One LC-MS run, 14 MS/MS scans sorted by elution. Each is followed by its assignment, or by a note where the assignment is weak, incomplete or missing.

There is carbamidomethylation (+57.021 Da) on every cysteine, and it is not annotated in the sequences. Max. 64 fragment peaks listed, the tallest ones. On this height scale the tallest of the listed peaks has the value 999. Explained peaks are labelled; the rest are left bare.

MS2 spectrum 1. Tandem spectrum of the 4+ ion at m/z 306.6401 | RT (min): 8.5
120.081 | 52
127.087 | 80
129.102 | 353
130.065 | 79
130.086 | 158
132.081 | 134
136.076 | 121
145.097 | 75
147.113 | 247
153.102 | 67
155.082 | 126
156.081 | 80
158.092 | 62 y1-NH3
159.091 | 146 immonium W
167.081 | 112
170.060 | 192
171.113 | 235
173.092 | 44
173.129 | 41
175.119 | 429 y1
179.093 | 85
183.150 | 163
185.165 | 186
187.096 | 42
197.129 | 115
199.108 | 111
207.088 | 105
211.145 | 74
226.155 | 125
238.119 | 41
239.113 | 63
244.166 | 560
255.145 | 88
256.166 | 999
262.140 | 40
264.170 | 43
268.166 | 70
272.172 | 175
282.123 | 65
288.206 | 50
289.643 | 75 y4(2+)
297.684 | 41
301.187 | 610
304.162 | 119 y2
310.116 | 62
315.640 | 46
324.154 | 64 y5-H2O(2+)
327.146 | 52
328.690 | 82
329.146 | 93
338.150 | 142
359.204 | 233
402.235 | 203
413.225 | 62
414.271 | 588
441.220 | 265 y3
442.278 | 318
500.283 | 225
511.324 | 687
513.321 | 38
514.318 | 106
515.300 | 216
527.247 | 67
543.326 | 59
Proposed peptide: [Formyl]-WCALSHHER (confidence 0.25); else WCALS[Formyl]HHER (confidence 0.10); else something unlisted (confidence 0.65)
The site of the modification is ambiguous.
Neutral mass: 1222.531 Da

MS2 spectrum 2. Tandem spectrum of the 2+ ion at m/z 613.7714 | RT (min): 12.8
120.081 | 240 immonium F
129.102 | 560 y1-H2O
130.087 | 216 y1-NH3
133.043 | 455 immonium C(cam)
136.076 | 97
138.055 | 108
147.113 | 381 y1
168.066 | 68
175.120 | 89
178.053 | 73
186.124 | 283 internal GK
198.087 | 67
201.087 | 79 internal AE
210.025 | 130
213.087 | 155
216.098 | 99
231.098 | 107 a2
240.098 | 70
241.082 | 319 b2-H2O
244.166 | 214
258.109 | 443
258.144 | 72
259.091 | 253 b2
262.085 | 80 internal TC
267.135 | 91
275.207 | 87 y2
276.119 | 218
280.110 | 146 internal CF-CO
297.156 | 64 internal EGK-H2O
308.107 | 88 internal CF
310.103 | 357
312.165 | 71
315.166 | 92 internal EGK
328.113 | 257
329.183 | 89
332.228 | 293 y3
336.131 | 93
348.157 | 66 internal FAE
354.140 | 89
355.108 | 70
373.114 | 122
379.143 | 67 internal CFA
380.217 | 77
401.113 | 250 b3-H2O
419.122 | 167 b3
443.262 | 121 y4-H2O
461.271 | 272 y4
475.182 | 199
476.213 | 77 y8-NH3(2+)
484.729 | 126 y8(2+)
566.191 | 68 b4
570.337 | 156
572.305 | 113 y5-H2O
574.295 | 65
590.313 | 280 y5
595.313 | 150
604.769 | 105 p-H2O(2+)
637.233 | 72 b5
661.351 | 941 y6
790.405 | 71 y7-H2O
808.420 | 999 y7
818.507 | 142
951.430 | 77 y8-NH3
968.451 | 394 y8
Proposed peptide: [Formyl]-ETCFAEEGKK (confidence 0.80); else ET[Formyl]CFAEEGKK (confidence 0.10)
The site of the modification is ambiguous.
Species: Homo sapiens
Neutral mass: 1225.528 Da

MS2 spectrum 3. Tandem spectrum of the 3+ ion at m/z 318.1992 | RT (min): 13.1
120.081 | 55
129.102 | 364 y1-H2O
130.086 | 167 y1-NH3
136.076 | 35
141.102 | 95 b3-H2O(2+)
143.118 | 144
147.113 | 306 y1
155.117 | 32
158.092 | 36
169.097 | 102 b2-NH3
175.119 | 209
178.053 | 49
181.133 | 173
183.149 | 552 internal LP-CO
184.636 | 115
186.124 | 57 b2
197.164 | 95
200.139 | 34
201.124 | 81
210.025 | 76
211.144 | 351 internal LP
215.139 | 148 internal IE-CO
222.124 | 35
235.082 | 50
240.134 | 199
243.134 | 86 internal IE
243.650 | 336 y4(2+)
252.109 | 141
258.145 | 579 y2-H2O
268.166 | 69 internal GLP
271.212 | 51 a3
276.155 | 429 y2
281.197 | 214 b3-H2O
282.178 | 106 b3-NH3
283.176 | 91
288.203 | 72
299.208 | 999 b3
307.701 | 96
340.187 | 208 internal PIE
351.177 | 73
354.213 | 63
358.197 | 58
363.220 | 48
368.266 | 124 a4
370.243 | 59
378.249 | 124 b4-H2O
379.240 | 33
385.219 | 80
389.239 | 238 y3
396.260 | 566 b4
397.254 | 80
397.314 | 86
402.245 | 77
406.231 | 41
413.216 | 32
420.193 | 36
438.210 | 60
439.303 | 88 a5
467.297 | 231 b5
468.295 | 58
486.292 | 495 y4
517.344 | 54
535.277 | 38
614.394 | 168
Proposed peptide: KGLPAPIEK (confidence 0.99)
Monoisotopic mass: 951.5753 Da
Intensity explained: 71%
Species: Homo sapiens
Neutral mass: 951.576 Da

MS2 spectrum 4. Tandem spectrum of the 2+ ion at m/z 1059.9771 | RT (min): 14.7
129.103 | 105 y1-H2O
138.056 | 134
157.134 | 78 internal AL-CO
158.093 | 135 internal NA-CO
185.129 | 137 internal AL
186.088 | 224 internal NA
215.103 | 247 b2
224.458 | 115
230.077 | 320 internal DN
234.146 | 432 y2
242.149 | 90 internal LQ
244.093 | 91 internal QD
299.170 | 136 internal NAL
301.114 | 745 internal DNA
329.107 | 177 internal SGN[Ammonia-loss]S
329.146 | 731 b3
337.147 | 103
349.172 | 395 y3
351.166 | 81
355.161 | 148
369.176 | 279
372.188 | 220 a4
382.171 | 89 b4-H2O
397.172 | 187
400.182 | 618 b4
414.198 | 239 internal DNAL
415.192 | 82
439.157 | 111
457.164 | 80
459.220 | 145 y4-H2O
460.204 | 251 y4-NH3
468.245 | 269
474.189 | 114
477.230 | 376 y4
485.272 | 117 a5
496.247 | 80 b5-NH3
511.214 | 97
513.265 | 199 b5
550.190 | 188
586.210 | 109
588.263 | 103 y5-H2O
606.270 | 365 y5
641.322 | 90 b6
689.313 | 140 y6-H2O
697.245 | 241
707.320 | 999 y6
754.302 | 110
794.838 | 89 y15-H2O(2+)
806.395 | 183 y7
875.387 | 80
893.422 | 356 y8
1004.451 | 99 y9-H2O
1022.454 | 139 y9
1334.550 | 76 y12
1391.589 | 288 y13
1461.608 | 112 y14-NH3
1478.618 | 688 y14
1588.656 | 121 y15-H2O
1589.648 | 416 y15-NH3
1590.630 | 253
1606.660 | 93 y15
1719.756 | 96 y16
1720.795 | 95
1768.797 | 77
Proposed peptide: VDNALQSGN[Ammonia-loss]SQESVTEQDSK (confidence 0.50); else VDNALQSGNSQ[Ammonia-loss]ESVTEQDSK (confidence 0.20); else something unlisted (confidence 0.30)
The site of the modification is ambiguous.
Neutral mass: 2117.940 Da

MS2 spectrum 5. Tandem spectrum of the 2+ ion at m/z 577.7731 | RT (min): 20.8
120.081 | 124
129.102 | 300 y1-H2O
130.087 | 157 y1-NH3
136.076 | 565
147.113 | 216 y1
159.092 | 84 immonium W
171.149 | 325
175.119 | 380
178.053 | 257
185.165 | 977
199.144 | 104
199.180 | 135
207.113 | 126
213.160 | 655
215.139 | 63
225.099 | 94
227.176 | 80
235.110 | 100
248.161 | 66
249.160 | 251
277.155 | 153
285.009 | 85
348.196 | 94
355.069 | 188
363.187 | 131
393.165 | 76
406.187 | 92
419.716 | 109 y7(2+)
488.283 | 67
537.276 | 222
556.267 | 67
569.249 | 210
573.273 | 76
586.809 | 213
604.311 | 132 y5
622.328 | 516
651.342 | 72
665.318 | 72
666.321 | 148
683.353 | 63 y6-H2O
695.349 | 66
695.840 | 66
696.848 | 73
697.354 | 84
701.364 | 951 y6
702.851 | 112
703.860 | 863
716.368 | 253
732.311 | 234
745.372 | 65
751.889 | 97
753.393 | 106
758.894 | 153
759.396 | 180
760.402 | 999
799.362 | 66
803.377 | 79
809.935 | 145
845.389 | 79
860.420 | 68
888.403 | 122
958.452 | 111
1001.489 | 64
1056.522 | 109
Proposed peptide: [Carbamyl]-WSHPPSCIK (confidence 0.40); else something unlisted (confidence 0.60)
Neutral mass: 1153.532 Da

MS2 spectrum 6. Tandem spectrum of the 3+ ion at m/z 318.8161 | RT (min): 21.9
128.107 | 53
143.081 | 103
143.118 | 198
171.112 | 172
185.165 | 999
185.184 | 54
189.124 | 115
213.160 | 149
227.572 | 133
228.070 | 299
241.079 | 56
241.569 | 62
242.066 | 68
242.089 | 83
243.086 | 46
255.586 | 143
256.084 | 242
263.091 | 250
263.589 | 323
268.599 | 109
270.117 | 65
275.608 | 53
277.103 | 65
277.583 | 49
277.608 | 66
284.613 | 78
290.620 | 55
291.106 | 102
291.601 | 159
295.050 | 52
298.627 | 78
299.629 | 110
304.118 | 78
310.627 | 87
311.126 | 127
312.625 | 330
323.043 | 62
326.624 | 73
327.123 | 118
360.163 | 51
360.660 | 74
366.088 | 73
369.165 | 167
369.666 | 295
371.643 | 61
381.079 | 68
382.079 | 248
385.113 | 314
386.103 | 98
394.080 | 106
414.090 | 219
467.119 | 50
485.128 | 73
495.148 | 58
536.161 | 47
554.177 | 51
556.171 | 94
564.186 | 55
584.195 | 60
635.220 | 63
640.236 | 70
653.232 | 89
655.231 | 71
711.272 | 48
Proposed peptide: no reliable match
Neutral mass: 953.426 Da

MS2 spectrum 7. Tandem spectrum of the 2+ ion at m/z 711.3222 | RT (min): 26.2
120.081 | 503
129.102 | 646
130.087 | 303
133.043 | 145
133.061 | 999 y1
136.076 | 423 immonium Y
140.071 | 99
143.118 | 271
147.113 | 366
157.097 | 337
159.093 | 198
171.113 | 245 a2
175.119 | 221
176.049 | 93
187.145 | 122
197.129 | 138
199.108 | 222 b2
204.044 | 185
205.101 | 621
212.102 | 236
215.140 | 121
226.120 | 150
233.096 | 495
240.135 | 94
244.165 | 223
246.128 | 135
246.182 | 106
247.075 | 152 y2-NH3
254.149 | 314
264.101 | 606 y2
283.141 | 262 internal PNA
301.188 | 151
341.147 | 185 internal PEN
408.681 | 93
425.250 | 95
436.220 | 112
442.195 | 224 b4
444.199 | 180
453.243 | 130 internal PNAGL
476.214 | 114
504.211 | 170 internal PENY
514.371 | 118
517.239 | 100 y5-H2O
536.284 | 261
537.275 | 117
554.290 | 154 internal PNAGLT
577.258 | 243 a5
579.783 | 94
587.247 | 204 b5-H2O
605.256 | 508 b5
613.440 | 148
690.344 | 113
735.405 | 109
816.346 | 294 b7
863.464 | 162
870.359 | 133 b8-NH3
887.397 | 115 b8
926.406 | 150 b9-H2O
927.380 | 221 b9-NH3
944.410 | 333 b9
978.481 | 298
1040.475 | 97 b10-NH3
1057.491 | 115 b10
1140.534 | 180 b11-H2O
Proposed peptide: TPENYPNAGLTMN (confidence 0.99)
Monoisotopic mass: 1420.6293 Da
Intensity explained: 44%
Species: Homo sapiens
Neutral mass: 1420.630 Da

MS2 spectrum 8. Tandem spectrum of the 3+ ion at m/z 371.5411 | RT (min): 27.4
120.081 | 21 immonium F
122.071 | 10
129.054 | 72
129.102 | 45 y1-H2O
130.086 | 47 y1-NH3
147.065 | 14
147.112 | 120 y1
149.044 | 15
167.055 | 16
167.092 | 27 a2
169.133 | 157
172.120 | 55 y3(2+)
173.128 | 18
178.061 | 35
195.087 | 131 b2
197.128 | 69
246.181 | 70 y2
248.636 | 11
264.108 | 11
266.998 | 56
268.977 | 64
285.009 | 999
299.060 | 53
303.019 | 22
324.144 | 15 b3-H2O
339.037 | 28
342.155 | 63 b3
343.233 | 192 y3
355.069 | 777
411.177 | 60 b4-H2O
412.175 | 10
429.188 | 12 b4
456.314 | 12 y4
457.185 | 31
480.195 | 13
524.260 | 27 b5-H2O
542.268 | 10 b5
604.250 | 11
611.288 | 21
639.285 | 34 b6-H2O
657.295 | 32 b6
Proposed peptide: GHFSIS[Formyl]IPVK (confidence 0.90)
Monoisotopic mass: 1111.6026 Da
Intensity explained: 28%
Species: Homo sapiens
Neutral mass: 1111.601 Da

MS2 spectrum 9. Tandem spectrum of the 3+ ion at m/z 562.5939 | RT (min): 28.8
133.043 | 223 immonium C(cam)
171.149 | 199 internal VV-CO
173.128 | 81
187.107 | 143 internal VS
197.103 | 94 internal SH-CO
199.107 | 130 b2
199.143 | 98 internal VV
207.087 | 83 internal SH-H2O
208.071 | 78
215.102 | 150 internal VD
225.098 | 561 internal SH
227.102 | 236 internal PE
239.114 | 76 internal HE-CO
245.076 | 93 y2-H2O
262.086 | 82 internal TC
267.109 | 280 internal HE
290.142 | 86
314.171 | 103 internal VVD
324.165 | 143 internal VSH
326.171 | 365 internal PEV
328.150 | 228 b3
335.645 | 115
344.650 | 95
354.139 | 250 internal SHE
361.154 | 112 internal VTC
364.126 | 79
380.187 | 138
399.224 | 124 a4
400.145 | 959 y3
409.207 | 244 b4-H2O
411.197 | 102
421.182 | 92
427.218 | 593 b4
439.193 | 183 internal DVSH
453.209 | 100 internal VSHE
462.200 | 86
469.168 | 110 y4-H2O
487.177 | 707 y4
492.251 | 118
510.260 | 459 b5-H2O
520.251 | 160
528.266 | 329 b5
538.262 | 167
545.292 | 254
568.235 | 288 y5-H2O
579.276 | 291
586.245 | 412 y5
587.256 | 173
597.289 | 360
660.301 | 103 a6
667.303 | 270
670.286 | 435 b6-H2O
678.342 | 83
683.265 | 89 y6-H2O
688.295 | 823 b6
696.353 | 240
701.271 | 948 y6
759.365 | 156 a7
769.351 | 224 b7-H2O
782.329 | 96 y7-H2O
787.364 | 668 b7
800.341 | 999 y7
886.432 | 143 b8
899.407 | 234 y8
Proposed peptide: TPEVTCVVVDVSHED (confidence 0.99)
Monoisotopic mass: 1684.7614 Da
Intensity explained: 81%
Neutral mass: 1684.760 Da

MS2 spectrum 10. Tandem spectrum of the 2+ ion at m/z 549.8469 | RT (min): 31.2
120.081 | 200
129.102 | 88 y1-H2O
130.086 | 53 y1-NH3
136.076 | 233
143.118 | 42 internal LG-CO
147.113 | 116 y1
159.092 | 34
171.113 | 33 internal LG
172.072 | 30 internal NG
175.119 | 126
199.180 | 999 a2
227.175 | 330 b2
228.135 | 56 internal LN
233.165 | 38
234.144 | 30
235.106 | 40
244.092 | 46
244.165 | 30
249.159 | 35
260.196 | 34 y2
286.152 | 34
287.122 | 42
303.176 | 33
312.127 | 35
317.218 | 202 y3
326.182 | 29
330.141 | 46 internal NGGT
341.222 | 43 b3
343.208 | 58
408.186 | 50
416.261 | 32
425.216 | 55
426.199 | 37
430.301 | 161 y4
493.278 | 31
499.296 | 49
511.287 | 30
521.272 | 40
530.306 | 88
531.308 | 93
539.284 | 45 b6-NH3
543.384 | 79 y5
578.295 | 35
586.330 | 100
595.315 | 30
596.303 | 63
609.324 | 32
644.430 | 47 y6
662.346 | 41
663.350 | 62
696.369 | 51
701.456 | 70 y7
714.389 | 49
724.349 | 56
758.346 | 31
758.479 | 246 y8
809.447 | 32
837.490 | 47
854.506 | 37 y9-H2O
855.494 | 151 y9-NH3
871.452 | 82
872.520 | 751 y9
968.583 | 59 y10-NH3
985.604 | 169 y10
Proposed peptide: ILNGGTLLGLK (confidence 0.99)
Monoisotopic mass: 1097.6808 Da
Intensity explained: 63%
Species: Homo sapiens
Neutral mass: 1097.679 Da

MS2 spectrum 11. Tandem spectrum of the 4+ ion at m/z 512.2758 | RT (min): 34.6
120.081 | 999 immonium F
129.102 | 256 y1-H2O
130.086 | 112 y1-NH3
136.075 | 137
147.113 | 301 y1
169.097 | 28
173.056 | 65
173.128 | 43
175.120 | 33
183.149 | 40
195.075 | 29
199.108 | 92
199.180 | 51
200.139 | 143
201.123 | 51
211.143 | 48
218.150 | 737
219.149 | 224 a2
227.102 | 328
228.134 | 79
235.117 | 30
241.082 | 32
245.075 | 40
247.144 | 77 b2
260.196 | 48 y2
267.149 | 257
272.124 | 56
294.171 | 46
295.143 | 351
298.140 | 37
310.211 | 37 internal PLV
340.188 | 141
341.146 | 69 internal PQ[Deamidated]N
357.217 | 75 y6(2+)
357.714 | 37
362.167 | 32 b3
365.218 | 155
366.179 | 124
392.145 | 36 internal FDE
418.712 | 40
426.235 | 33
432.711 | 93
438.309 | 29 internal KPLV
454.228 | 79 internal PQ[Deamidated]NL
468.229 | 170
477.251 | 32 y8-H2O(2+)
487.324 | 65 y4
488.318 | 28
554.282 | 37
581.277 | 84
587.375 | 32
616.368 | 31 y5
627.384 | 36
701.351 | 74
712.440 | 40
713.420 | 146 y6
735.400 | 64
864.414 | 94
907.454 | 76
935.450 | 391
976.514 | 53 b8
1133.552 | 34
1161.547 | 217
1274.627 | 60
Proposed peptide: VFDEFKPLVEEPQ[Deamidated]NLIK (confidence 0.80); else VFDEFKPLVEEPQN[Deamidated]LIK (confidence 0.20)
The site of the modification is ambiguous.
Species: Homo sapiens
Neutral mass: 2045.074 Da

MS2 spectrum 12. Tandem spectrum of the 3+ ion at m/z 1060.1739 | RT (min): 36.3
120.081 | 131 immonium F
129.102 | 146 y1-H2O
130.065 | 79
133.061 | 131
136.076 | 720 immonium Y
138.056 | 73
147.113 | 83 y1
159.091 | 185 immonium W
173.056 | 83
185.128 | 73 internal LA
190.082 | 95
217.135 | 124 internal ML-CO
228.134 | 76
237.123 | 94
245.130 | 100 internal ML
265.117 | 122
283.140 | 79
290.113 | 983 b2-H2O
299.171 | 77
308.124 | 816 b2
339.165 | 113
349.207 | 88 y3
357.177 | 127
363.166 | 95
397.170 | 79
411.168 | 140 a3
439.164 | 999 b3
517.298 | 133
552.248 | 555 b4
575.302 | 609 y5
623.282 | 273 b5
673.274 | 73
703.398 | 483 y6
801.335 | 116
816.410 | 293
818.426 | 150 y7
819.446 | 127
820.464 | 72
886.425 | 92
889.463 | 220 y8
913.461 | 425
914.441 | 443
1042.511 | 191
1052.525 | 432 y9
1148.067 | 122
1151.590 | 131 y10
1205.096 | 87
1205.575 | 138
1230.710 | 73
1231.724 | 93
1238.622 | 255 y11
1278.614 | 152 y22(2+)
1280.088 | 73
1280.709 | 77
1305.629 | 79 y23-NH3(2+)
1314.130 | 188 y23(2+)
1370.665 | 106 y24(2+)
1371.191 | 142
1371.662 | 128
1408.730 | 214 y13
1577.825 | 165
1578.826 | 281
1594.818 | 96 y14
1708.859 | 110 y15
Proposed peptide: [Carbamyl]-TYMLAFDVNDEKNWGLSVYADKPETTK (confidence 0.90)
Monoisotopic mass: 3177.4965 Da
Intensity explained: 65%
Species: Homo sapiens
Neutral mass: 3177.500 Da

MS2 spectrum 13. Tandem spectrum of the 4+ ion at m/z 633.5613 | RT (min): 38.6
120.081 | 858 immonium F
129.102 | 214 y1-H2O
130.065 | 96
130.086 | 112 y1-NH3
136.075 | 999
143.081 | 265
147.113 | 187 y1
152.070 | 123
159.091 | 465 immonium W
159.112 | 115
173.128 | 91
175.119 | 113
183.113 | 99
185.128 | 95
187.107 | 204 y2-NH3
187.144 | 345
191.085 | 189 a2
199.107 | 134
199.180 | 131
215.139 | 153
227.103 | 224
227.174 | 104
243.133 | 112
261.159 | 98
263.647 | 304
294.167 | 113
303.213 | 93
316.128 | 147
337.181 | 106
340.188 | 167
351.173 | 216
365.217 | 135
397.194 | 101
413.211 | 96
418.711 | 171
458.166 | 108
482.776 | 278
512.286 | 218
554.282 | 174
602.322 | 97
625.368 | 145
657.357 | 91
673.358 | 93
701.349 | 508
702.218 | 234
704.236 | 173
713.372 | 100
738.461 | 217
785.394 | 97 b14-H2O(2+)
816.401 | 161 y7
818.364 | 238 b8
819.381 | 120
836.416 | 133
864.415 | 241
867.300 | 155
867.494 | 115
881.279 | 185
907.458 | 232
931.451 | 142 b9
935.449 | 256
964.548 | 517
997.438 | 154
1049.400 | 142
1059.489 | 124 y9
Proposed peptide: SMGGKEDLIWELLN[Deamidated]QAQEHFGK (confidence 0.40); else SMGGKEDLIWELLNQ[Deamidated]AQEHFGK (confidence 0.15); else something unlisted (confidence 0.45)
The site of the modification is ambiguous.
Neutral mass: 2530.216 Da

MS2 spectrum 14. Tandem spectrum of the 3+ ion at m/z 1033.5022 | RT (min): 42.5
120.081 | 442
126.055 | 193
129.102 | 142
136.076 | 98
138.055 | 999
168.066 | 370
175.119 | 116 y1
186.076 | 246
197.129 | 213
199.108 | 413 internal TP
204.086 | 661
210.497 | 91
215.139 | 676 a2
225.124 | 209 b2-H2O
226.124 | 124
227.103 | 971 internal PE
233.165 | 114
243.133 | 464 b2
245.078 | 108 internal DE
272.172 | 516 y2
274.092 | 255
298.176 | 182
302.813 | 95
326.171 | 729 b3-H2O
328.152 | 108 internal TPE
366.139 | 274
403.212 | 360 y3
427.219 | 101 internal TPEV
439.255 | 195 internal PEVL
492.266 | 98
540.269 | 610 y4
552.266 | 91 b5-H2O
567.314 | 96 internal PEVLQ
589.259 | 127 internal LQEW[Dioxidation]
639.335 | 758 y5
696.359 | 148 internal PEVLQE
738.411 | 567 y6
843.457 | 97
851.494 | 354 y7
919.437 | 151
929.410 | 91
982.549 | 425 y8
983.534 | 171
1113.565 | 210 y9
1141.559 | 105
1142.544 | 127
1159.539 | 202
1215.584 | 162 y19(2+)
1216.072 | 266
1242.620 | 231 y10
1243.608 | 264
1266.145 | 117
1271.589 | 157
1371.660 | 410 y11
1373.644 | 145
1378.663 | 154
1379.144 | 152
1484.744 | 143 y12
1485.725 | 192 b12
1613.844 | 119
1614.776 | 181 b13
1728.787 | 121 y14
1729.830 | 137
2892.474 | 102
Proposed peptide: ELTPEVLQEW[Dioxidation]LDELEEMMLVVHMPR (confidence 0.80); else something unlisted (confidence 0.20)
Neutral mass: 3097.485 Da

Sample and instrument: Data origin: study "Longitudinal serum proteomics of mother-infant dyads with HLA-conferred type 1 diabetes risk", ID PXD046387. Sample source (organism): Homo sapiens. Proteins were subjected to digestion with trypsin. The instrument was Q Exactive HF, and the fragmentation method was HCD.